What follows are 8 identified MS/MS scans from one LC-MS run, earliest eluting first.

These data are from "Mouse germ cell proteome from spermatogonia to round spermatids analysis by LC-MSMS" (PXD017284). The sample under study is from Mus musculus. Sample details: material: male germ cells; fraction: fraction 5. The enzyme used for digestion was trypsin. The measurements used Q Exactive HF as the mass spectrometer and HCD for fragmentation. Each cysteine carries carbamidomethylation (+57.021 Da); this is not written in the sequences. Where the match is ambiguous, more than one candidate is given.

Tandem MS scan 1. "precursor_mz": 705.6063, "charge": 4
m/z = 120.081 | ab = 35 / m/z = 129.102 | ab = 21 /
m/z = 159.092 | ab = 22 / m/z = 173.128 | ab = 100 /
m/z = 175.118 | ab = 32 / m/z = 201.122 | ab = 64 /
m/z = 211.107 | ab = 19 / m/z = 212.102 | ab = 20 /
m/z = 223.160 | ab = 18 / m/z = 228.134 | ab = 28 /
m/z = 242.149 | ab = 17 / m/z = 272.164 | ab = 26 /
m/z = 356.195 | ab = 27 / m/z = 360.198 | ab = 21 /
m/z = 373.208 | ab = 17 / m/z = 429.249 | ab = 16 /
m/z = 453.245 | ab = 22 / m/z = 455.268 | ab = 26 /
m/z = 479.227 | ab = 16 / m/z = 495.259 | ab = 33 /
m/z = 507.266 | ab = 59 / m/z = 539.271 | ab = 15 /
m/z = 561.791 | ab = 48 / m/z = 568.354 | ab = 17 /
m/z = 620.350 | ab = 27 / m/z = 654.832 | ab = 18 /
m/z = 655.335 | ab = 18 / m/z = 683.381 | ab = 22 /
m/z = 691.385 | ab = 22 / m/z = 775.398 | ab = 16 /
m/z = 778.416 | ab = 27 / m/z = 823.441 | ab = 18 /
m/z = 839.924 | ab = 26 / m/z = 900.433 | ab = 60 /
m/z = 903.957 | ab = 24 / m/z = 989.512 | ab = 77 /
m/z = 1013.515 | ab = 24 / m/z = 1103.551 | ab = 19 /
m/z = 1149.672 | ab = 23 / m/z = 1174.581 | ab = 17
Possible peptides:
- RAQVLDCGLQEQLWPHMESLRPR 90%
Fragment annotation:
m/z = 120.081 | ab = 35 | ann = n/a / m/z = 129.102 | ab = 21 | ann = n/a /
m/z = 159.092 | ab = 22 | ann = imm W / m/z = 173.128 | ab = 100 | ann = n/a /
m/z = 175.118 | ab = 32 | ann = y1 / m/z = 201.122 | ab = 64 | ann = n/a /
m/z = 211.107 | ab = 19 | ann = n/a / m/z = 212.102 | ab = 20 | ann = n/a /
m/z = 223.160 | ab = 18 | ann = n/a / m/z = 228.134 | ab = 28 | ann = n/a /
m/z = 242.149 | ab = 17 | ann = n/a / m/z = 272.164 | ab = 26 | ann = n/a /
m/z = 356.195 | ab = 27 | ann = n/a / m/z = 360.198 | ab = 21 | ann = n/a /
m/z = 373.208 | ab = 17 | ann = n/a / m/z = 429.249 | ab = 16 | ann = n/a /
m/z = 453.245 | ab = 22 | ann = n/a / m/z = 455.268 | ab = 26 | ann = b4 /
m/z = 479.227 | ab = 16 | ann = n/a / m/z = 495.259 | ab = 33 | ann = n/a /
m/z = 507.266 | ab = 59 | ann = b9^2 / m/z = 539.271 | ab = 15 | ann = n/a /
m/z = 561.791 | ab = 48 | ann = y9^2 / m/z = 568.354 | ab = 17 | ann = b5 /
m/z = 620.350 | ab = 27 | ann = n/a / m/z = 654.832 | ab = 18 | ann = y10^2 /
m/z = 655.335 | ab = 18 | ann = y10^2 M+1 / m/z = 683.381 | ab = 22 | ann = b6 /
m/z = 691.385 | ab = 22 | ann = n/a / m/z = 775.398 | ab = 16 | ann = y12^2 /
m/z = 778.416 | ab = 27 | ann = n/a / m/z = 823.441 | ab = 18 | ann = n/a /
m/z = 839.924 | ab = 26 | ann = y13^2 / m/z = 900.433 | ab = 60 | ann = b8 /
m/z = 903.957 | ab = 24 | ann = y14^2 / m/z = 989.512 | ab = 77 | ann = n/a /
m/z = 1013.515 | ab = 24 | ann = b9 / m/z = 1103.551 | ab = 19 | ann = n/a /
m/z = 1149.672 | ab = 23 | ann = n/a / m/z = 1174.581 | ab = 17 | ann = n/a

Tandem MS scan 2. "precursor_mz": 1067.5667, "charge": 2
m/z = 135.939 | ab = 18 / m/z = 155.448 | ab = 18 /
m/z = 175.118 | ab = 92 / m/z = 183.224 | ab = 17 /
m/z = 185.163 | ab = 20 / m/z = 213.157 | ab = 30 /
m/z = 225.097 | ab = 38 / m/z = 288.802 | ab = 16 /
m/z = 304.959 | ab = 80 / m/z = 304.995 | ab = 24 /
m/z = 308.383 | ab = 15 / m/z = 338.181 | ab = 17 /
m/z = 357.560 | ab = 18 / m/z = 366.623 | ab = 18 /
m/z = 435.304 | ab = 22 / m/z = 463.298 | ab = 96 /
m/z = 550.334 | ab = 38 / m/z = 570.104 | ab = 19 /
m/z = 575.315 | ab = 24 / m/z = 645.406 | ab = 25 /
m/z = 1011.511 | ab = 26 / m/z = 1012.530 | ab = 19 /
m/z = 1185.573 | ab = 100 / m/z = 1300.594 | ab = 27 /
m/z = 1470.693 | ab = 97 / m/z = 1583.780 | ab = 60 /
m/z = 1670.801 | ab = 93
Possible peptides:
- VLIHSLGLDSSPNMMLLHR via the M+1 peak 90%
Fragment annotation:
m/z = 135.939 | ab = 18 | ann = n/a / m/z = 155.448 | ab = 18 | ann = n/a /
m/z = 175.118 | ab = 92 | ann = y1 / m/z = 183.224 | ab = 17 | ann = n/a /
m/z = 185.163 | ab = 20 | ann = a2 / m/z = 213.157 | ab = 30 | ann = b2 /
m/z = 225.097 | ab = 38 | ann = int HS / m/z = 288.802 | ab = 16 | ann = n/a /
m/z = 304.959 | ab = 80 | ann = n/a / m/z = 304.995 | ab = 24 | ann = n/a /
m/z = 308.383 | ab = 15 | ann = n/a / m/z = 338.181 | ab = 17 | ann = int IHS /
m/z = 357.560 | ab = 18 | ann = n/a / m/z = 366.623 | ab = 18 | ann = n/a /
m/z = 435.304 | ab = 22 | ann = a4 / m/z = 463.298 | ab = 96 | ann = b4 /
m/z = 550.334 | ab = 38 | ann = b5 / m/z = 570.104 | ab = 19 | ann = n/a /
m/z = 575.315 | ab = 24 | ann = n/a / m/z = 645.406 | ab = 25 | ann = b6-H2O /
m/z = 1011.511 | ab = 26 | ann = y8 / m/z = 1012.530 | ab = 19 | ann = n/a /
m/z = 1185.573 | ab = 100 | ann = y10 / m/z = 1300.594 | ab = 27 | ann = y11 /
m/z = 1470.693 | ab = 97 | ann = y13 / m/z = 1583.780 | ab = 60 | ann = y14 /
m/z = 1670.801 | ab = 93 | ann = y15

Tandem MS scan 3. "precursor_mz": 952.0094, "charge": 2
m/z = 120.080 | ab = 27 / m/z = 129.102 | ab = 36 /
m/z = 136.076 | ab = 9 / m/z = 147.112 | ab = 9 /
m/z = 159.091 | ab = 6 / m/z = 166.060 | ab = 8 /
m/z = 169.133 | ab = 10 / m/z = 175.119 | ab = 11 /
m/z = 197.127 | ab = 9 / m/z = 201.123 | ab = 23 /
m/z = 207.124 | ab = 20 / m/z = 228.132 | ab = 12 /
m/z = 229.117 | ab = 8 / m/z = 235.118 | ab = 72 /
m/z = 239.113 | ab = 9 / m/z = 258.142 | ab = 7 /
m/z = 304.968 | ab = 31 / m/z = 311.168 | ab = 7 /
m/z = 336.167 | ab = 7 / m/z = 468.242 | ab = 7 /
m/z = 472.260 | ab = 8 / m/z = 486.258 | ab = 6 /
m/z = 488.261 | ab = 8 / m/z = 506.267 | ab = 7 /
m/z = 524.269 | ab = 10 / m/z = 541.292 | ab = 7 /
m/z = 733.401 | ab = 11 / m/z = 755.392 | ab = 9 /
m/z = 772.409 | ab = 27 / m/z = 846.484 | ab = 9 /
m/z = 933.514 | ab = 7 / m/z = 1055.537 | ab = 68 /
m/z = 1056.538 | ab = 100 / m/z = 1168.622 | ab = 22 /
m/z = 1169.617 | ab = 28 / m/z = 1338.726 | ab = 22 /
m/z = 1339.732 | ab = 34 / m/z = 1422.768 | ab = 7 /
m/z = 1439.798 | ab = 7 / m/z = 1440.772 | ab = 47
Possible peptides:
- LNPHTGLLPWPAGFQPR via the M+2 peak 90%
Fragment annotation:
m/z = 120.080 | ab = 27 | ann = imm F / m/z = 129.102 | ab = 36 | ann = n/a /
m/z = 136.076 | ab = 9 | ann = n/a / m/z = 147.112 | ab = 9 | ann = n/a /
m/z = 159.091 | ab = 6 | ann = imm W / m/z = 166.060 | ab = 8 | ann = n/a /
m/z = 169.133 | ab = 10 | ann = n/a / m/z = 175.119 | ab = 11 | ann = y1 /
m/z = 197.127 | ab = 9 | ann = n/a / m/z = 201.123 | ab = 23 | ann = n/a /
m/z = 207.124 | ab = 20 | ann = n/a / m/z = 228.132 | ab = 12 | ann = b2 /
m/z = 229.117 | ab = 8 | ann = n/a / m/z = 235.118 | ab = 72 | ann = n/a /
m/z = 239.113 | ab = 9 | ann = n/a / m/z = 258.142 | ab = 7 | ann = n/a /
m/z = 304.968 | ab = 31 | ann = n/a / m/z = 311.168 | ab = 7 | ann = n/a /
m/z = 336.167 | ab = 7 | ann = int PHT / m/z = 468.242 | ab = 7 | ann = n/a /
m/z = 472.260 | ab = 8 | ann = n/a / m/z = 486.258 | ab = 6 | ann = n/a /
m/z = 488.261 | ab = 8 | ann = n/a / m/z = 506.267 | ab = 7 | ann = int PHTGL /
m/z = 524.269 | ab = 10 | ann = n/a / m/z = 541.292 | ab = 7 | ann = n/a /
m/z = 733.401 | ab = 11 | ann = b7 / m/z = 755.392 | ab = 9 | ann = n/a /
m/z = 772.409 | ab = 27 | ann = y7 / m/z = 846.484 | ab = 9 | ann = b8 /
m/z = 933.514 | ab = 7 | ann = n/a / m/z = 1055.537 | ab = 68 | ann = y9 /
m/z = 1056.538 | ab = 100 | ann = y9 M+1 / m/z = 1168.622 | ab = 22 | ann = y10 /
m/z = 1169.617 | ab = 28 | ann = y10 M+1 / m/z = 1338.726 | ab = 22 | ann = y12 /
m/z = 1339.732 | ab = 34 | ann = y12 M+1 / m/z = 1422.768 | ab = 7 | ann = y13-NH3 /
m/z = 1439.798 | ab = 7 | ann = n/a / m/z = 1440.772 | ab = 47 | ann = n/a

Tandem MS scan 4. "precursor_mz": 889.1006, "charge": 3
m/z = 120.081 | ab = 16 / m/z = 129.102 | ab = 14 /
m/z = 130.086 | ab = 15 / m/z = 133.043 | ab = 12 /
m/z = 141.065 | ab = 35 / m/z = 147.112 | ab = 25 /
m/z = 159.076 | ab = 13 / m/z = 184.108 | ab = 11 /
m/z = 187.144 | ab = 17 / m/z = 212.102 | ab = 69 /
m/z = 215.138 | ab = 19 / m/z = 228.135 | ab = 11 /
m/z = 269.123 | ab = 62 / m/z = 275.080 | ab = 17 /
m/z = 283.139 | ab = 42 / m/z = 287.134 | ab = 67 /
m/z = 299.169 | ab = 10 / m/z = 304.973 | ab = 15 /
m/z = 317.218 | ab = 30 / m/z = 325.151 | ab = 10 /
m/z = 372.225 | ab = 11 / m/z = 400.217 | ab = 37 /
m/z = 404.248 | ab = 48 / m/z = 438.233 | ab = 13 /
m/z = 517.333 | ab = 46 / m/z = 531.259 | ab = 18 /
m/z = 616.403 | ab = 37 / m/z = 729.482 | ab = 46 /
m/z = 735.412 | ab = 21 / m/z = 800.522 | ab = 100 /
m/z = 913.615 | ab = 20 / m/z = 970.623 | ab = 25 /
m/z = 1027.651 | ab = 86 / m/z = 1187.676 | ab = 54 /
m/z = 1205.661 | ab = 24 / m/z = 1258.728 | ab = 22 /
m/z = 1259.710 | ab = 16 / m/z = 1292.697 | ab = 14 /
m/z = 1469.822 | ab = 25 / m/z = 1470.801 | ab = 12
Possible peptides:
- GTQLMN(+0.98)GTSMSSPNACGGIALVLSGLK 85%
- none of these 15%
Fragment annotation:
m/z = 120.081 | ab = 16 | ann = n/a / m/z = 129.102 | ab = 14 | ann = y1-H2O /
m/z = 130.086 | ab = 15 | ann = y1-NH3 / m/z = 133.043 | ab = 12 | ann = imm C(cam) /
m/z = 141.065 | ab = 35 | ann = b2-H2O / m/z = 147.112 | ab = 25 | ann = y1 /
m/z = 159.076 | ab = 13 | ann = b2 / m/z = 184.108 | ab = 11 | ann = int PN-CO /
m/z = 187.144 | ab = 17 | ann = n/a / m/z = 212.102 | ab = 69 | ann = int PN /
m/z = 215.138 | ab = 19 | ann = n/a / m/z = 228.135 | ab = 11 | ann = int GGI /
m/z = 269.123 | ab = 62 | ann = b3-H2O / m/z = 275.080 | ab = 17 | ann = int CGG /
m/z = 283.139 | ab = 42 | ann = int PNA / m/z = 287.134 | ab = 67 | ann = b3 /
m/z = 299.169 | ab = 10 | ann = int GGIA / m/z = 304.973 | ab = 15 | ann = n/a /
m/z = 317.218 | ab = 30 | ann = y3 / m/z = 325.151 | ab = 10 | ann = n/a /
m/z = 372.225 | ab = 11 | ann = a4 / m/z = 400.217 | ab = 37 | ann = b4 /
m/z = 404.248 | ab = 48 | ann = y4 / m/z = 438.233 | ab = 13 | ann = n/a /
m/z = 517.333 | ab = 46 | ann = y5 / m/z = 531.259 | ab = 18 | ann = b5 /
m/z = 616.403 | ab = 37 | ann = y6 / m/z = 729.482 | ab = 46 | ann = y7 /
m/z = 735.412 | ab = 21 | ann = y15^2 / m/z = 800.522 | ab = 100 | ann = y8 /
m/z = 913.615 | ab = 20 | ann = y9 / m/z = 970.623 | ab = 25 | ann = y10 /
m/z = 1027.651 | ab = 86 | ann = y11 / m/z = 1187.676 | ab = 54 | ann = y12 /
m/z = 1205.661 | ab = 24 | ann = n/a / m/z = 1258.728 | ab = 22 | ann = y13 /
m/z = 1259.710 | ab = 16 | ann = n/a / m/z = 1292.697 | ab = 14 | ann = n/a /
m/z = 1469.822 | ab = 25 | ann = y15 / m/z = 1470.801 | ab = 12 | ann = n/a

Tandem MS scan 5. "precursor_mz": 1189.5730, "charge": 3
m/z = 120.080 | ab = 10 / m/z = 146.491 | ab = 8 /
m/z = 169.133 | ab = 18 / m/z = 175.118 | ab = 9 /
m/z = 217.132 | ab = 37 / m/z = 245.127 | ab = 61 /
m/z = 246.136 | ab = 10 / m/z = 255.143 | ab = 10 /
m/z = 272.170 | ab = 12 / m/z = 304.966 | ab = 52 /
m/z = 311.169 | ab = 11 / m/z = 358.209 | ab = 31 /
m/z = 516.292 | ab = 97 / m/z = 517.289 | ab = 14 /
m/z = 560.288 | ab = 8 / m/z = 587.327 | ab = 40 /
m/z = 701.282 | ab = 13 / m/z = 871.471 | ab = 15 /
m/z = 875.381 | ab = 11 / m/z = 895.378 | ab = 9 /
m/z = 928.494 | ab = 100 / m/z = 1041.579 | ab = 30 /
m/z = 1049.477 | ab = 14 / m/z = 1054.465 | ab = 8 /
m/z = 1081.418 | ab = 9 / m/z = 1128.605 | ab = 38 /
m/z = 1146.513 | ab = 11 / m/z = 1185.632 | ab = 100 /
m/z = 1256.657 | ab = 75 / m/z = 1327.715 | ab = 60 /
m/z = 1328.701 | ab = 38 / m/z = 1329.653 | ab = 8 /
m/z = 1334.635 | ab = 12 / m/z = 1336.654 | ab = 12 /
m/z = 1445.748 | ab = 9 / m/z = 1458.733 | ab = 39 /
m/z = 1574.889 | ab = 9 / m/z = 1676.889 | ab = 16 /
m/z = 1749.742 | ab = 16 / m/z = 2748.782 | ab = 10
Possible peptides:
- LDGGPVMNAGHPMGVNSDPFLMAAGSLGGNLAPFPR via the M+2 peak 90%
Fragment annotation:
m/z = 120.080 | ab = 10 | ann = imm F / m/z = 146.491 | ab = 8 | ann = n/a /
m/z = 169.133 | ab = 18 | ann = n/a / m/z = 175.118 | ab = 9 | ann = y1 /
m/z = 217.132 | ab = 37 | ann = int PF-CO / m/z = 245.127 | ab = 61 | ann = int PF /
m/z = 246.136 | ab = 10 | ann = n/a / m/z = 255.143 | ab = 10 | ann = y2-NH3 /
m/z = 272.170 | ab = 12 | ann = y2 / m/z = 304.966 | ab = 52 | ann = n/a /
m/z = 311.169 | ab = 11 | ann = int GGPV / m/z = 358.209 | ab = 31 | ann = int PFL /
m/z = 516.292 | ab = 97 | ann = y4 / m/z = 517.289 | ab = 14 | ann = n/a /
m/z = 560.288 | ab = 8 | ann = int PFLMA / m/z = 587.327 | ab = 40 | ann = y5 /
m/z = 701.282 | ab = 13 | ann = n/a / m/z = 871.471 | ab = 15 | ann = y8 /
m/z = 875.381 | ab = 11 | ann = b18^2 / m/z = 895.378 | ab = 9 | ann = b10-NH3 /
m/z = 928.494 | ab = 100 | ann = y9 / m/z = 1041.579 | ab = 30 | ann = y10 /
m/z = 1049.477 | ab = 14 | ann = b11 / m/z = 1054.465 | ab = 8 | ann = n/a /
m/z = 1081.418 | ab = 9 | ann = n/a / m/z = 1128.605 | ab = 38 | ann = y11 /
m/z = 1146.513 | ab = 11 | ann = b23-NH3^2 / m/z = 1185.632 | ab = 100 | ann = y12 /
m/z = 1256.657 | ab = 75 | ann = y13 / m/z = 1327.715 | ab = 60 | ann = y14 /
m/z = 1328.701 | ab = 38 | ann = n/a / m/z = 1329.653 | ab = 8 | ann = n/a /
m/z = 1334.635 | ab = 12 | ann = n/a / m/z = 1336.654 | ab = 12 | ann = n/a /
m/z = 1445.748 | ab = 9 | ann = n/a / m/z = 1458.733 | ab = 39 | ann = y15 /
m/z = 1574.889 | ab = 9 | ann = n/a / m/z = 1676.889 | ab = 16 | ann = n/a /
m/z = 1749.742 | ab = 16 | ann = b18 / m/z = 2748.782 | ab = 10 | ann = n/a

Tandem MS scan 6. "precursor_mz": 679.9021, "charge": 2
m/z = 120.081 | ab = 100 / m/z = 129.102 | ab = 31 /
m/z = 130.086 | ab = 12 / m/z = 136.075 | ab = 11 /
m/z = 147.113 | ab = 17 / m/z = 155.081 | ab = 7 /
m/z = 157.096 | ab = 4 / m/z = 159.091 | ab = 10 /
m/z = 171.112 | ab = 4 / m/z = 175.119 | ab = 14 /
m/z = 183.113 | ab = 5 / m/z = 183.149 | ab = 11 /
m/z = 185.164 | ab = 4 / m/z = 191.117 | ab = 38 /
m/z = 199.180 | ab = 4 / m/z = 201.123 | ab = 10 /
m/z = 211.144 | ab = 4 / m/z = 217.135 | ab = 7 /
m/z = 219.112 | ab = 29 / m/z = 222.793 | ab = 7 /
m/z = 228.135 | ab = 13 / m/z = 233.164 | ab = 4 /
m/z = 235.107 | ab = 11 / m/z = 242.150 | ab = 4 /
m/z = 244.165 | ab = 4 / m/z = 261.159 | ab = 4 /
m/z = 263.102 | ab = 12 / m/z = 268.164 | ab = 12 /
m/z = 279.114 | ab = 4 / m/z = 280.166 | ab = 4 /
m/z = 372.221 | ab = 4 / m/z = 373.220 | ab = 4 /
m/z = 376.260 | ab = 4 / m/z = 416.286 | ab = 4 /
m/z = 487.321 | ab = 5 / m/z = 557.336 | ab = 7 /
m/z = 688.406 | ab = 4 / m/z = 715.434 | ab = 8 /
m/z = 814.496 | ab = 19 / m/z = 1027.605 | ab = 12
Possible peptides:
- AFLNVVDIAGLVK 99%
Fragment annotation:
m/z = 120.081 | ab = 100 | ann = imm F / m/z = 129.102 | ab = 31 | ann = y1-H2O /
m/z = 130.086 | ab = 12 | ann = y1-NH3 / m/z = 136.075 | ab = 11 | ann = n/a /
m/z = 147.113 | ab = 17 | ann = y1 / m/z = 155.081 | ab = 7 | ann = n/a /
m/z = 157.096 | ab = 4 | ann = n/a / m/z = 159.091 | ab = 10 | ann = n/a /
m/z = 171.112 | ab = 4 | ann = int GL / m/z = 175.119 | ab = 14 | ann = n/a /
m/z = 183.113 | ab = 5 | ann = n/a / m/z = 183.149 | ab = 11 | ann = n/a /
m/z = 185.164 | ab = 4 | ann = n/a / m/z = 191.117 | ab = 38 | ann = a2 /
m/z = 199.180 | ab = 4 | ann = n/a / m/z = 201.123 | ab = 10 | ann = n/a /
m/z = 211.144 | ab = 4 | ann = n/a / m/z = 217.135 | ab = 7 | ann = n/a /
m/z = 219.112 | ab = 29 | ann = b2 / m/z = 222.793 | ab = 7 | ann = n/a /
m/z = 228.135 | ab = 13 | ann = int LN / m/z = 233.164 | ab = 4 | ann = int FL-CO /
m/z = 235.107 | ab = 11 | ann = n/a / m/z = 242.150 | ab = 4 | ann = int IAG /
m/z = 244.165 | ab = 4 | ann = n/a / m/z = 261.159 | ab = 4 | ann = int FL /
m/z = 263.102 | ab = 12 | ann = n/a / m/z = 268.164 | ab = 12 | ann = n/a /
m/z = 279.114 | ab = 4 | ann = n/a / m/z = 280.166 | ab = 4 | ann = n/a /
m/z = 372.221 | ab = 4 | ann = n/a / m/z = 373.220 | ab = 4 | ann = n/a /
m/z = 376.260 | ab = 4 | ann = n/a / m/z = 416.286 | ab = 4 | ann = y4 /
m/z = 487.321 | ab = 5 | ann = y5 / m/z = 557.336 | ab = 7 | ann = n/a /
m/z = 688.406 | ab = 4 | ann = n/a / m/z = 715.434 | ab = 8 | ann = y7 /
m/z = 814.496 | ab = 19 | ann = y8 / m/z = 1027.605 | ab = 12 | ann = y10

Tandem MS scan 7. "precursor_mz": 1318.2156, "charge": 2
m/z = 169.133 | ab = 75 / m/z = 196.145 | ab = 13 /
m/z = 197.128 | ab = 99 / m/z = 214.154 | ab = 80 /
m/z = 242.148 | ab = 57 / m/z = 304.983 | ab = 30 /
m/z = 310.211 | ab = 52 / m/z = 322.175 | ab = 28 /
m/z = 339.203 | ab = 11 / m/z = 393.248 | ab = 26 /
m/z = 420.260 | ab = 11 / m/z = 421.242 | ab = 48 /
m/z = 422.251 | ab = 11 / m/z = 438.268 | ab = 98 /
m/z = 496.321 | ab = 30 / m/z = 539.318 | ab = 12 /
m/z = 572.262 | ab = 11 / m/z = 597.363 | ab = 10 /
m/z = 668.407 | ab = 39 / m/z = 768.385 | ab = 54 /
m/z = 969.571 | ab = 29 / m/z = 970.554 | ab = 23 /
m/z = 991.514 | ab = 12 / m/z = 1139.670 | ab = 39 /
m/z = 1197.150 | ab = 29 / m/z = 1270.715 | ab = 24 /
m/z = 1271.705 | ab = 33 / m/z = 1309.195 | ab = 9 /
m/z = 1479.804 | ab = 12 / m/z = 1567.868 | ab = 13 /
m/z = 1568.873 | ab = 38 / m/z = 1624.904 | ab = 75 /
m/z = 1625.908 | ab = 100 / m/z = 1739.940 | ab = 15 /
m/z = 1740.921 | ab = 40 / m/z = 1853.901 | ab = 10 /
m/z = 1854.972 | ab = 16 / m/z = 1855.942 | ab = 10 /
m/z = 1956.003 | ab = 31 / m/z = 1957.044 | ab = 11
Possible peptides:
- QIPVLQTNN(+0.98)GPSLMGLSTIATHLVK via the M+2 peak 90%
Fragment annotation:
m/z = 169.133 | ab = 75 | ann = int PV-CO / m/z = 196.145 | ab = 13 | ann = n/a /
m/z = 197.128 | ab = 99 | ann = int PV / m/z = 214.154 | ab = 80 | ann = a2 /
m/z = 242.148 | ab = 57 | ann = b2 / m/z = 304.983 | ab = 30 | ann = n/a /
m/z = 310.211 | ab = 52 | ann = int IPV / m/z = 322.175 | ab = 28 | ann = b3-NH3 /
m/z = 339.203 | ab = 11 | ann = b3 / m/z = 393.248 | ab = 26 | ann = n/a /
m/z = 420.260 | ab = 11 | ann = b4-H2O / m/z = 421.242 | ab = 48 | ann = b4-NH3 /
m/z = 422.251 | ab = 11 | ann = n/a / m/z = 438.268 | ab = 98 | ann = b4 /
m/z = 496.321 | ab = 30 | ann = y4 / m/z = 539.318 | ab = 12 | ann = int PVLQT /
m/z = 572.262 | ab = 11 | ann = n/a / m/z = 597.363 | ab = 10 | ann = y5 /
m/z = 668.407 | ab = 39 | ann = y6 / m/z = 768.385 | ab = 54 | ann = n/a /
m/z = 969.571 | ab = 29 | ann = y9 / m/z = 970.554 | ab = 23 | ann = n/a /
m/z = 991.514 | ab = 12 | ann = b9-H2O / m/z = 1139.670 | ab = 39 | ann = y11 /
m/z = 1197.150 | ab = 29 | ann = n/a / m/z = 1270.715 | ab = 24 | ann = y12 /
m/z = 1271.705 | ab = 33 | ann = n/a / m/z = 1309.195 | ab = 9 | ann = n/a /
m/z = 1479.804 | ab = 12 | ann = n/a / m/z = 1567.868 | ab = 13 | ann = y15 /
m/z = 1568.873 | ab = 38 | ann = y15 M+1 / m/z = 1624.904 | ab = 75 | ann = y16 /
m/z = 1625.908 | ab = 100 | ann = y16 M+1 / m/z = 1739.940 | ab = 15 | ann = y17 /
m/z = 1740.921 | ab = 40 | ann = n/a / m/z = 1853.901 | ab = 10 | ann = n/a /
m/z = 1854.972 | ab = 16 | ann = n/a / m/z = 1855.942 | ab = 10 | ann = n/a /
m/z = 1956.003 | ab = 31 | ann = n/a / m/z = 1957.044 | ab = 11 | ann = n/a

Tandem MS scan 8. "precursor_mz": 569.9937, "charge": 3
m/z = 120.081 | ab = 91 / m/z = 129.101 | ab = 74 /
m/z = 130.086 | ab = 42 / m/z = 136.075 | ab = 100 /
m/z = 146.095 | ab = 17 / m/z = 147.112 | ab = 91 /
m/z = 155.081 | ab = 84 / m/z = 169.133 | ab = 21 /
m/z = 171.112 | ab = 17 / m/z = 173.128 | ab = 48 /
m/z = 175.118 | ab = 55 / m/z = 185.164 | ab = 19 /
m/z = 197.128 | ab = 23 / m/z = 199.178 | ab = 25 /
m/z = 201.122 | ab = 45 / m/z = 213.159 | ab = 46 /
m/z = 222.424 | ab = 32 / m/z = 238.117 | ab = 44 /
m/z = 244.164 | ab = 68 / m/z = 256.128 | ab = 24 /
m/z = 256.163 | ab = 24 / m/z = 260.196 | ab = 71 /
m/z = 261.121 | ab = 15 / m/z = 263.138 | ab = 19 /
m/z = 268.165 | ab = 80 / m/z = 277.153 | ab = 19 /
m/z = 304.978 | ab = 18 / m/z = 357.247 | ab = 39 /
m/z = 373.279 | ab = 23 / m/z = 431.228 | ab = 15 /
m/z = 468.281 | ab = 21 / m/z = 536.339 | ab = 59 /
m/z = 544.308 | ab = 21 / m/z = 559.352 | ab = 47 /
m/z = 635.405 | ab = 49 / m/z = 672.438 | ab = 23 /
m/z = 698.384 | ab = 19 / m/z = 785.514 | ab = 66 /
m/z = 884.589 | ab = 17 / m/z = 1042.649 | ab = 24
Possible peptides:
- YPVAIATAGDLVYLLK via the M+1 peak 99%
Fragment annotation:
m/z = 120.081 | ab = 91 | ann = n/a / m/z = 129.101 | ab = 74 | ann = y1-H2O /
m/z = 130.086 | ab = 42 | ann = y1-NH3 / m/z = 136.075 | ab = 100 | ann = imm Y /
m/z = 146.095 | ab = 17 | ann = n/a / m/z = 147.112 | ab = 91 | ann = y1 /
m/z = 155.081 | ab = 84 | ann = n/a / m/z = 169.133 | ab = 21 | ann = n/a /
m/z = 171.112 | ab = 17 | ann = n/a / m/z = 173.128 | ab = 48 | ann = n/a /
m/z = 175.118 | ab = 55 | ann = n/a / m/z = 185.164 | ab = 19 | ann = n/a /
m/z = 197.128 | ab = 23 | ann = n/a / m/z = 199.178 | ab = 25 | ann = n/a /
m/z = 201.122 | ab = 45 | ann = n/a / m/z = 213.159 | ab = 46 | ann = n/a /
m/z = 222.424 | ab = 32 | ann = n/a / m/z = 238.117 | ab = 44 | ann = n/a /
m/z = 244.164 | ab = 68 | ann = n/a / m/z = 256.128 | ab = 24 | ann = n/a /
m/z = 256.163 | ab = 24 | ann = int AIA / m/z = 260.196 | ab = 71 | ann = y2 /
m/z = 261.121 | ab = 15 | ann = b2 / m/z = 263.138 | ab = 19 | ann = n/a /
m/z = 268.165 | ab = 80 | ann = int PVA / m/z = 277.153 | ab = 19 | ann = n/a /
m/z = 304.978 | ab = 18 | ann = n/a / m/z = 357.247 | ab = 39 | ann = n/a /
m/z = 373.279 | ab = 23 | ann = y3 / m/z = 431.228 | ab = 15 | ann = b4 /
m/z = 468.281 | ab = 21 | ann = n/a / m/z = 536.339 | ab = 59 | ann = y4 /
m/z = 544.308 | ab = 21 | ann = b5 / m/z = 559.352 | ab = 47 | ann = n/a /
m/z = 635.405 | ab = 49 | ann = y5 / m/z = 672.438 | ab = 23 | ann = n/a /
m/z = 698.384 | ab = 19 | ann = b7-H2O / m/z = 785.514 | ab = 66 | ann = n/a /
m/z = 884.589 | ab = 17 | ann = n/a / m/z = 1042.649 | ab = 24 | ann = n/a